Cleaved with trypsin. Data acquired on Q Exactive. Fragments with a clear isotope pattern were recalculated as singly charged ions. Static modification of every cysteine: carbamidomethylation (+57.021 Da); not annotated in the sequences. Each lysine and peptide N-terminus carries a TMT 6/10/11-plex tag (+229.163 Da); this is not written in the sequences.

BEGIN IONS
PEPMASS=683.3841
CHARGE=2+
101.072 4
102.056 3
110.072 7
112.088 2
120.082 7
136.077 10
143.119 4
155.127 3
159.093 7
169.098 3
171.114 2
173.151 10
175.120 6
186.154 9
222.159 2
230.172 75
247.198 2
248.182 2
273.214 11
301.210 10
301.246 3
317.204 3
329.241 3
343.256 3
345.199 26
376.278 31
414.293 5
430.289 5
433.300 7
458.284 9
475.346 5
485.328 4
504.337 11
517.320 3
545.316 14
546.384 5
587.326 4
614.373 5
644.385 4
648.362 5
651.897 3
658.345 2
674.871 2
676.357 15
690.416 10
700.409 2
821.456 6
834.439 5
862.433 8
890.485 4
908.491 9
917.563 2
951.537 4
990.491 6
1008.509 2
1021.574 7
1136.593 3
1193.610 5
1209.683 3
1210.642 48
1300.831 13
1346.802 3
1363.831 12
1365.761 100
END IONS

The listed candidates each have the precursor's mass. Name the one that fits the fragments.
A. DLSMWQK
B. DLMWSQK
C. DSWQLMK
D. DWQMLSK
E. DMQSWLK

Candidate A: DLSMWQK.

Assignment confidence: near certain
Labelled peaks: 376.28 = y1, 504.34 = y2, 690.42 = y3, 821.46 = y4, 908.49 = y5, 1021.57 = y6, 345.20 = b1, 458.28 = b2, 545.32 = b3, 676.36 = b4, 862.43 = b5, 990.49 = b6, 890.49 = y5-18, 658.35 = b4-18, 317.20 = a1, 430.29 = a2, 517.32 = a3, 648.36 = a4, 834.44 = a5, 674.87 = precursor-17^2, 1365.76 = precursor, 101.07 = Imm-Q, 159.09 = Imm-W, 230.17 = whole tag